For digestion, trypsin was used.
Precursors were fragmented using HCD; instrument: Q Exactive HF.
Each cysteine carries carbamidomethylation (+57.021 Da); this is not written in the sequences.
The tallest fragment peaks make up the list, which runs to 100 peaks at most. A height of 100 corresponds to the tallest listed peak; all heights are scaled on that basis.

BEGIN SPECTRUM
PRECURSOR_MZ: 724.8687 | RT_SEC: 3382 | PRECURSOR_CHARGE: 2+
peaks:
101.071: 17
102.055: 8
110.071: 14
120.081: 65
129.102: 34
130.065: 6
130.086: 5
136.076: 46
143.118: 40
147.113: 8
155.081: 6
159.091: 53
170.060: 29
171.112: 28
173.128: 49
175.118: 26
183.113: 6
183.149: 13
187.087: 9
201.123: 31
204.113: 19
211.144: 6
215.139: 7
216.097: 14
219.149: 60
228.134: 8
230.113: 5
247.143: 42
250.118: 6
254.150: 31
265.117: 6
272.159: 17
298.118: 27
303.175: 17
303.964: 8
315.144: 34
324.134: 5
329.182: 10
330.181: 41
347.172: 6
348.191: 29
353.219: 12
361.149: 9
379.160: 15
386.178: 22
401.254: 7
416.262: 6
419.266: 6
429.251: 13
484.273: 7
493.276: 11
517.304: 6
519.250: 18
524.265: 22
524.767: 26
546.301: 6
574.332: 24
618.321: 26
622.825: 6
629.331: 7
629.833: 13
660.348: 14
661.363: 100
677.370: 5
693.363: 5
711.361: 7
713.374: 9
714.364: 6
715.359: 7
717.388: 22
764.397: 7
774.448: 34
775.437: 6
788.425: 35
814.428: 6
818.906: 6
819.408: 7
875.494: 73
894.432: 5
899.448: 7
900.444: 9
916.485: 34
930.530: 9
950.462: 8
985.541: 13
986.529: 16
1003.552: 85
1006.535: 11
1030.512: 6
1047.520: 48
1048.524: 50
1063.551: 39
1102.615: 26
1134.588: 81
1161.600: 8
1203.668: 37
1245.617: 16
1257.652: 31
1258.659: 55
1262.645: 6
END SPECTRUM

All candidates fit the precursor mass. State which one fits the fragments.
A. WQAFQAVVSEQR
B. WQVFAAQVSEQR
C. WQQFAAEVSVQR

The answer is A, WQAFQAVVSEQR. The b and y ion matches total 12 for A, 7 for B and 8 for C.

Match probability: 0.99
Peak assignments: imm Q (101.071) | imm E (102.055) | imm F (120.081) | imm W (159.091) | y1 (175.118) | b2-NH3 (298.118) | y2 (303.175) | b2 (315.144) | int QAF (347.172) | b3 (386.178) | y4 (519.250) | y5 (618.321) | y11-H2O++ (622.825) | y6 (717.388) | y7 (788.425) | y8-NH3 (899.448) | y8 (916.485) | y9 (1063.551) | y10 (1134.588) | y11-NH3 (1245.617) | y11 (1262.645)
Further peaks fit a co-eluting peptide: FVTVQTISGTGALR/2 at m/z 725.40, with b2 (247.143) | b3 (348.191) | y4 (416.262) | y6 (574.332) | y7 (661.363) | y8 (774.448) | y9 (875.494) | y10 (1003.552) | y11 (1102.615) | y12 (1203.668)